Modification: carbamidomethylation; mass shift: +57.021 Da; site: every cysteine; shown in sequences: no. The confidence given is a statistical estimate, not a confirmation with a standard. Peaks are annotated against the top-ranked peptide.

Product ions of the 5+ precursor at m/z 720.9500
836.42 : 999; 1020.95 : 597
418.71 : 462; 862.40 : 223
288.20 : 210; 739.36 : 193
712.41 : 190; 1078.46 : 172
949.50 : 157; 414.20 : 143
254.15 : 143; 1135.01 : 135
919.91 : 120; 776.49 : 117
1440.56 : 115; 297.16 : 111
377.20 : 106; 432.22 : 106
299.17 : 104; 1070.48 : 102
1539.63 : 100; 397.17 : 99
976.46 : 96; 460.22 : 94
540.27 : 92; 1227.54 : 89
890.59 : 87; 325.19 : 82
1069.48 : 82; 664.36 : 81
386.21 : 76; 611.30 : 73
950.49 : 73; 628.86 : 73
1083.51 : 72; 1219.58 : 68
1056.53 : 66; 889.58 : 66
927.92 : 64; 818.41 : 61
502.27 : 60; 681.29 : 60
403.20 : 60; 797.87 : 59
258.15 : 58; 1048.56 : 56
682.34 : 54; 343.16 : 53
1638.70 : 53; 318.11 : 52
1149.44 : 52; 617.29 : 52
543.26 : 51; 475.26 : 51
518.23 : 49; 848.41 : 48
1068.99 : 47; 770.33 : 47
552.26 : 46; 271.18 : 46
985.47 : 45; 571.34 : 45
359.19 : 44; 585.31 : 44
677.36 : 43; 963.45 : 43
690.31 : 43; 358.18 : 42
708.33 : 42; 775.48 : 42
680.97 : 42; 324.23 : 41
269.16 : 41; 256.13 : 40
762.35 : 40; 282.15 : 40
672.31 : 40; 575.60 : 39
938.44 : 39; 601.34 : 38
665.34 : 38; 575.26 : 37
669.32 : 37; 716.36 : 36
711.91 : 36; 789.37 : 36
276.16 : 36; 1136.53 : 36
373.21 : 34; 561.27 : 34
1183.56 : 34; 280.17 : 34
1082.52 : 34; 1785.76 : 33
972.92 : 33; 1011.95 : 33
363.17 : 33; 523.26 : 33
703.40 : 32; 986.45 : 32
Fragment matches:
mz,ion
276.16,y2 +EK
377.20,y3 +T
540.27,y4 +Y
611.30,y5 +A
682.34,y6 +A
739.36,y7 +G
836.42,y8 +P
418.71,y8²⁺
949.50,y9 +L
475.26,y9²⁺
1048.56,y10 +V
299.17,b3 +ANL
414.20,b4 +D
669.32,b7 +PSA
1068.99,b21²⁺
1227.54,b24²⁺ +MAD
258.15,y2-H2O
359.19,y3-H2O
818.41,y8-H2O
282.15,b3-NH3
397.17,b4-NH3
271.18,a3
386.21,a4
256.13,int PSA
297.16,int PGAA
318.11,int MAD
343.16,int NLD
363.17,int GAAY
403.20,int PSAF
460.22,int PGAAY
502.27,int PSAFV
561.27,int PGAAYT
Hits:
- ANLDPSAFVVYQGHHGDAGAEMADVVLPGAAYTEK (strong)
PTMs: none
Elemental formula: C159H238N42O52S
Mass error: +4.0 ppm
Intensity explained: 42%
Bonds covered: 14 of 34
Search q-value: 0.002
From protein: NADH-ubiquinone oxidoreductase 75 kDa subunit, mitochondrial (nuo-5, Q9N4Y8)
Residues: 558-592
Taxon: Caenorhabditis elegans

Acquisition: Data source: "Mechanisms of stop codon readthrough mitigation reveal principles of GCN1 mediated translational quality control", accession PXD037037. Species in the dataset: Caenorhabditis elegans and Homo sapiens. Digest: trypsin. Instrument: Q Exactive HF (fragmentation by HCD).